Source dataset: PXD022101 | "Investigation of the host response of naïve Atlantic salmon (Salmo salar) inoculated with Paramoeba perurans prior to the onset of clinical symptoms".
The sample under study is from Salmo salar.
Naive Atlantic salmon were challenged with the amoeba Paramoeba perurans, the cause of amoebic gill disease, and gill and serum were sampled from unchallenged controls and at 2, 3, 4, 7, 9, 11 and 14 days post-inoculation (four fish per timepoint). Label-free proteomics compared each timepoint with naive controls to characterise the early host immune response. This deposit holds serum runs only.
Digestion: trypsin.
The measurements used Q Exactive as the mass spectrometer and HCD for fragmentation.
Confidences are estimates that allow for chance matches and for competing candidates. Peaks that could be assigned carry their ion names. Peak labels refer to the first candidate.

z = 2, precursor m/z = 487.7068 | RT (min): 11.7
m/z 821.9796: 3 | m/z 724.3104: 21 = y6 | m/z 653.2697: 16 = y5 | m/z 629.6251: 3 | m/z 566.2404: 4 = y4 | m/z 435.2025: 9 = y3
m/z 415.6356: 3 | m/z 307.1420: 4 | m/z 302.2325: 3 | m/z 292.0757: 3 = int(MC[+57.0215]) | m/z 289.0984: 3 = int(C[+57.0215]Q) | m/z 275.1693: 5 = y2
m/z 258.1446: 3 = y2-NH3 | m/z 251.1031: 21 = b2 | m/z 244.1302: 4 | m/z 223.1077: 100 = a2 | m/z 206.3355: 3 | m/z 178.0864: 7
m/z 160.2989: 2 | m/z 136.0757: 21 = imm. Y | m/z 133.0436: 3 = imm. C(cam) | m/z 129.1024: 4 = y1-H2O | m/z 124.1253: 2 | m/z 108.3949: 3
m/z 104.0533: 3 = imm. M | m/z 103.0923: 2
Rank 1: SYASMC[+57.0215]QK
Confidence: firm
Formula: C39H63N11O14S2
Mass error: -0.7 ppm
Measured neutral mass: 973.399 Da
Order taken from the database: S1-Y2, Q7-K8